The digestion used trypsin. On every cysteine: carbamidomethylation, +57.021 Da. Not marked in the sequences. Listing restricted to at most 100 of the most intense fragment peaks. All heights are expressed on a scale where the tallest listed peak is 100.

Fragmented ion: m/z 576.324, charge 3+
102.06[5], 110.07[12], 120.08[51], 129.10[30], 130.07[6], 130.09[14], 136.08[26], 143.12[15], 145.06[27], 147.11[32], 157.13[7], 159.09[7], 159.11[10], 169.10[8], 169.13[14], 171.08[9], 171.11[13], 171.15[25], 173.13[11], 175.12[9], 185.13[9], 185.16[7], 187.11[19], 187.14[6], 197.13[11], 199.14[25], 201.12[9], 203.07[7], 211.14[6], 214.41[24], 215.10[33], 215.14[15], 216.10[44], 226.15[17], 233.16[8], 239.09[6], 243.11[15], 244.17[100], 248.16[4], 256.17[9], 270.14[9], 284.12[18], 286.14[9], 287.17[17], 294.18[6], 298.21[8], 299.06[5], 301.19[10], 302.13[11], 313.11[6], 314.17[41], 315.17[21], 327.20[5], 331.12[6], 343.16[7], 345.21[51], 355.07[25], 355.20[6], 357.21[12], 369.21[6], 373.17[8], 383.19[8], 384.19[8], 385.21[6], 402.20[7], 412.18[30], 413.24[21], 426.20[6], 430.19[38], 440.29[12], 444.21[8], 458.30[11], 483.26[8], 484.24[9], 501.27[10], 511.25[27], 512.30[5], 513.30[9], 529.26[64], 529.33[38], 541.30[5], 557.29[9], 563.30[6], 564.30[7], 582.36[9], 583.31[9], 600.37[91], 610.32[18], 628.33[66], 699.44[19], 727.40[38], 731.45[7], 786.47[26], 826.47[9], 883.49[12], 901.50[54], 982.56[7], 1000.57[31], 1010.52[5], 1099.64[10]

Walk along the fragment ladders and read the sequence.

The precursor ion (m/z 576.324, charge 3+) has a neutral mass of 1725.950 Da.

Start at 19.018 (water plus a proton) and follow the y series from the C-terminus:
y1 147.11: +128.09 = K
y2 244.17: +97.06 = P
y3 345.21: +101.04 = T
y4 458.30: +113.09 = L/I
y5 529.33: +71.03 = A
y6 600.37: +71.04 = A
y7 699.44: +99.07 = V
y8 786.47: +87.03 = S
y9 901.50: +115.03 = D
y10 1000.57: +99.07 = V
y11 1099.64: +99.07 = V
Between the last y ion and the whole peptide (MH+): 627.32 = a gap, left open

Reading from the N-terminal end, the b series starts at a proton (1.007):
b2 145.06: +144.05 = maybe G + S; order not shown
b3 216.10: +71.04 = A
b4 315.17: +99.07 = V
b5 430.19: +115.02 = D
b6 529.26: +99.07 = V
b7 628.33: +99.07 = V
b8 727.40: +99.07 = V
b9 826.47: +99.07 = V

These singly charged ions give only part of the sequence: {144.05}AVDVVVVDSVAALTPK. Leu and Ile weigh the same, so both are written L.

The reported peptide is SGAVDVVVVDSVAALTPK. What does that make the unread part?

SG weighs 144.053, for the gap of 144.05.
Calculated mass 1725.951 Da; observed 1725.950 Da.

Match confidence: almost certain
Peak annotations: 129.10 (y1-H2O), 130.09 (y1-NH3), 143.12 (internal AV-CO), 145.06 (b2), 147.11 (y1), 157.13 (internal AL-CO), 159.11 (internal SV-CO), 169.10 (internal SV-H2O), 171.11 (internal AV), 171.15 (internal VV-CO), 185.13 (internal AL), 187.11 (internal SV), 187.14 (internal LT-CO), 197.13 (internal LT-H2O), 199.14 (internal VV), 203.07 (internal DS), 215.10 (internal VD), 215.14 (internal LT), 216.10 (b3), 226.15 (y2-H2O), 244.17 (y2), 256.17 (y5-H2O++), 284.12 (internal VDS-H2O), 286.14 (internal AVD), 287.17 (a4), 298.21 (internal VVV), 302.13 (internal VDS), 314.17 (internal VDV), 315.17 (b4), 327.20 (y3-H2O), 343.16 (internal GAVD), 345.21 (y3), 357.21 (internal AALT), 373.17 (internal DSVA), 385.21 (internal AVDV), 402.20 (a5), 412.18 (b5-H2O), 413.24 (internal VDVV), 430.19 (b5), 440.29 (y4-H2O), 458.30 (y4), 501.27 (a6), 511.25 (b6-H2O), 512.30 (y5-NH3), 529.26 (b6), 529.33 (y5), 582.36 (y6-H2O), 600.37 (y6), 610.32 (b7-H2O), 628.33 (b7), 699.44 (y7), 727.40 (b8), 786.47 (y8), 826.47 (b9), 883.49 (y9-H2O), 901.50 (y9), 982.56 (y10-H2O), 1000.57 (y10), 1010.52 (b11-H2O), 1099.64 (y11)